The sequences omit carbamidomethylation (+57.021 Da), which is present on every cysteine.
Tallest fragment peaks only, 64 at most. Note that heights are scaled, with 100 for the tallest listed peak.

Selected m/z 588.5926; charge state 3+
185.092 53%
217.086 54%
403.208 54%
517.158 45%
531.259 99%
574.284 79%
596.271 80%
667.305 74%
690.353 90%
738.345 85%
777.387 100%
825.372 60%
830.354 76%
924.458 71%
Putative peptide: NSDEQEHFSSSLNNR - 90%
Molecular formula: C70H106N24O30
Calculated monoisotopic mass: 1762.7507 Da
Precursor error: +3.0 ppm
Share of listed intensity explained: 46%
Bond coverage: 6 of 14
Residues the ladder does not order: S2-E6, S10-L12, N13-R15
Ions assigned: 403.208 y3 | 531.259 y9++ | 690.353 y6 | 777.387 y7 | 825.372 y14++ | 924.458 y8

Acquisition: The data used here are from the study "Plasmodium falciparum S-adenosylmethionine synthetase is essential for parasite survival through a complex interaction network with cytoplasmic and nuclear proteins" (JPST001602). Recorded for this sample: organism: Plasmodium falciparum; strain: NF54; extract: streptavidin pull-down of biotinylated proteins; method: nanoLC-MS/MS Orbitrap Exploris 480 DDA positive mode. The proteins were cleaved with trypsin. Fragmentation method: HCD.